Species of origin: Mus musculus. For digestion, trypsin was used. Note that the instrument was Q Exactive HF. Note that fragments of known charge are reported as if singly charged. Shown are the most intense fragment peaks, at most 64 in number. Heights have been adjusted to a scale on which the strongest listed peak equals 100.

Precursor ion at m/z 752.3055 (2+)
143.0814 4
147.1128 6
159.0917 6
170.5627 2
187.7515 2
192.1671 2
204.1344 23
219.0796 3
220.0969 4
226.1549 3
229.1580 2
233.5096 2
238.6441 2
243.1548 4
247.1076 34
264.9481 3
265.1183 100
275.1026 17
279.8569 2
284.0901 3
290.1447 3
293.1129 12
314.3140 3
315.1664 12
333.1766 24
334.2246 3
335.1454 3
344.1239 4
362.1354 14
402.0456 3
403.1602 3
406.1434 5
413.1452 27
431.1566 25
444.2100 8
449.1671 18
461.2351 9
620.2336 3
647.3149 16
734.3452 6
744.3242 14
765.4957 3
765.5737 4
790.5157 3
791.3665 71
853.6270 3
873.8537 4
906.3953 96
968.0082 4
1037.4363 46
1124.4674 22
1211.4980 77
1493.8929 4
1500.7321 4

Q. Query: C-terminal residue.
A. Lysine (K)

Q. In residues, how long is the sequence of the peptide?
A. Peptide length = 13 residues.

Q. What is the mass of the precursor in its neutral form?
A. Subtract 1.00728 from the m/z and multiply the result by 2: 1502.596 Da.

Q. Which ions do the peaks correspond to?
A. y1 +K (147.11) | y2 +G (204.13) | y3 +E (333.18) | y4 +Q (461.24) | y5 +W (647.31) | y6 +S (734.35) | y7 +G (791.37) | y8 +D (906.40) | y9 +M (1037.44) | y10 +S (1124.47) | y11 +S (1211.50) | b2 +EY (293.11) | y3-H2O (315.17) | y4-NH3 (444.21) | b2-H2O (275.10) | b3-H2O (362.14) | b4-H2O (449.17) | a2 (265.12) | int. SM (219.08) | imm(W) (159.09)

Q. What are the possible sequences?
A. EYSSMDGSWQEGK
P(correct): 0.99